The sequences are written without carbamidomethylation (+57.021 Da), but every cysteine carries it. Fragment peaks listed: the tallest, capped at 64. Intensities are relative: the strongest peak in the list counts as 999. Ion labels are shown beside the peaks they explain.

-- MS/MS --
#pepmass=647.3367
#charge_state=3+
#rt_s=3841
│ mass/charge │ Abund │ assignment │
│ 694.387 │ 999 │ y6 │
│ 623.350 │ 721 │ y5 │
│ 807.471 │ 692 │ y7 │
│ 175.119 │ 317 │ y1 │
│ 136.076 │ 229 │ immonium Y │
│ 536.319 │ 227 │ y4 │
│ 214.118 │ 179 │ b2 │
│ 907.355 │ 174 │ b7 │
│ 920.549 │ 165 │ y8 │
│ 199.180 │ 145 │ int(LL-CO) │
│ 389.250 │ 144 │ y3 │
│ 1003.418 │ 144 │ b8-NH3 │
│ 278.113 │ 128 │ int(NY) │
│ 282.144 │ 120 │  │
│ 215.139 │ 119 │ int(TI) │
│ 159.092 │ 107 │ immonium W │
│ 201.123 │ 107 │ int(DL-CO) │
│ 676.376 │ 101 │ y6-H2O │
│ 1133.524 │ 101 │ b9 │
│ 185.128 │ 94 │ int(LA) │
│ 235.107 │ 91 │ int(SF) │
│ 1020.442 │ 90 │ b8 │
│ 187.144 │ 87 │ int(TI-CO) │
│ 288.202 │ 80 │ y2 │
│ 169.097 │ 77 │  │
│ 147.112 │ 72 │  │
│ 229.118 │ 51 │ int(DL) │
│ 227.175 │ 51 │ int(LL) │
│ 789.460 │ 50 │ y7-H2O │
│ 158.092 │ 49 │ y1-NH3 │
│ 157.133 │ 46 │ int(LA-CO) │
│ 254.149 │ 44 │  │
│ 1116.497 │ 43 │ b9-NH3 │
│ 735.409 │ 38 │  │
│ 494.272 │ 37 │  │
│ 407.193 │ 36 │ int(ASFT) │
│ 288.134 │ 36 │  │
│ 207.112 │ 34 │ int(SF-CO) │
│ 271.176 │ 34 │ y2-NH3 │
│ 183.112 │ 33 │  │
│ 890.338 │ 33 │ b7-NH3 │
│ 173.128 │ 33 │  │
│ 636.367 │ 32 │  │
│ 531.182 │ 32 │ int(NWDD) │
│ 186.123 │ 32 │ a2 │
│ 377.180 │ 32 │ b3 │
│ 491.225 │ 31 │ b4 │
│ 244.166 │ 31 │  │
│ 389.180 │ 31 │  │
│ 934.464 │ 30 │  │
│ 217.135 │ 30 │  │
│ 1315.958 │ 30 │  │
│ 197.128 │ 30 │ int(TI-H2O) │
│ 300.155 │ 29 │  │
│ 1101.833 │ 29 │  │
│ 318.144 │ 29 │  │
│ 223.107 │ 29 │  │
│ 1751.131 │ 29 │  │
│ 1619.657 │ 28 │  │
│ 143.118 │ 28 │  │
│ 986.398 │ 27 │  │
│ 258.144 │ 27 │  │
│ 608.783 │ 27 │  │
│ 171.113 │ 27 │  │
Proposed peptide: VNYNWDDLLLASFTIR, probability 0.99
Modified residues: none
Monoisotopic mass: 1938.9840 Da
Precursor error: +2.2 ppm
Share of listed intensity explained: 86%
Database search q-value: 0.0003

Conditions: Proteins were digested with trypsin. The measurements used Q Exactive as the mass spectrometer and HCD for fragmentation.